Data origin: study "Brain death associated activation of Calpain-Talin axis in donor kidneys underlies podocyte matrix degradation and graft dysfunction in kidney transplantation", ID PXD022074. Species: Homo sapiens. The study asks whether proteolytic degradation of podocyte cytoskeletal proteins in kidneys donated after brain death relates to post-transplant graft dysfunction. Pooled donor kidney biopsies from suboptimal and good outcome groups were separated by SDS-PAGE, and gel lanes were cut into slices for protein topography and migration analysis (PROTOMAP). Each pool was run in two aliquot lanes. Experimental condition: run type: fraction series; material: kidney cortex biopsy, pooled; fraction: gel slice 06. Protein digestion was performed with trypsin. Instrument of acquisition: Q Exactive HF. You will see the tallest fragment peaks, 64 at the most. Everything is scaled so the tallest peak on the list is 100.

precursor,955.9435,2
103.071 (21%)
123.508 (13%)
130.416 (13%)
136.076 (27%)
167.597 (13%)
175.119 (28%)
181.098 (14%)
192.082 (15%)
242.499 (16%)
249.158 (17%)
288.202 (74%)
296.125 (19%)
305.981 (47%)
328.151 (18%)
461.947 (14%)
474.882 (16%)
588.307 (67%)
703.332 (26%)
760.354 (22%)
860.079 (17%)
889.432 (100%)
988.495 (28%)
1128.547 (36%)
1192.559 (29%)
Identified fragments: 175.119 (y1 +R); 288.202 (y2 +I); 588.307 (y5 +GQD); 703.332 (y6 +D); 889.432 (y8 +SV); 988.495 (y9 +V); 1192.559 (y11 +GM[+15.9949]); 760.354 (y14^2+ +PTE); 249.158 (a2); 328.151 (internal PTE); 136.076 (immonium Y)
Top hit: LYDPTEGM[+15.9949]VSVDGQDIR
Conf.: 99%
Modified residues: oxidation on M8; Elemental formula: C80H127N21O31S; Calculated mass: 1909.8728 Da; Error: -0.2 ppm; Explained intensity: 63%; Backbone bonds with an ion: 8 of 16; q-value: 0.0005; Source protein: ATP-dependent translocase ABCB1 (ABCB1, P08183); Organism: Homo sapiens; Neutral mass: 1909.872 Da; Order not shown by the fragments: L1-D3, P4-E6, G7-M8, S10-V11, G13-D15